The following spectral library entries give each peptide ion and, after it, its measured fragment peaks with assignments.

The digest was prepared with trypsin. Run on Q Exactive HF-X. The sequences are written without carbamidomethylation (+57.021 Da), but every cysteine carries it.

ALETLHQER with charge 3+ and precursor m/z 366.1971
100.763:100
102.056:73 (immonium E)
110.072:535 (immonium H)
113.071:78
116.440:83
120.081:1000
121.371:78
129.103:320
130.087:185
136.076:119
138.055:394
147.113:251
155.082:116
157.134:686 (a2)
158.092:78 (y1-NH3)
159.092:250
166.087:154
170.061:160
171.077:93
175.119:360 (y1)
183.527:76
185.129:162 (b2)
187.144:84
199.181:170
202.054:147
213.087:77
215.139:120
217.475:87
219.080:234
225.098:177
233.165:397
235.640:142
239.972:460
251.150:90
255.145:161
257.983:168
261.159:99
262.152:131
270.169:149
272.173:217
285.144:458 (y4 2+)
333.213:112
333.688:153
334.198:312
338.805:930
339.815:80
340.820:382
341.685:190 (y5 2+)
358.831:96
385.258:107
432.221:278 (y3)
440.844:71
442.277:165
445.734:68
447.726:237 (y7-H2O 2+)
456.293:254
456.734:110 (y7 2+)
470.273:555
485.310:90
494.432:82
496.301:99
508.611:78
513.314:434
521.439:92
544.283:146
569.279:441 (y4)
583.357:141
602.323:97
603.328:142
618.322:134
682.364:159 (y5)
685.744:82
783.414:120 (y6)
856.565:95
898.198:90
1061.827:93
1114.531:90
1114.662:117
Posterior probability: 0.99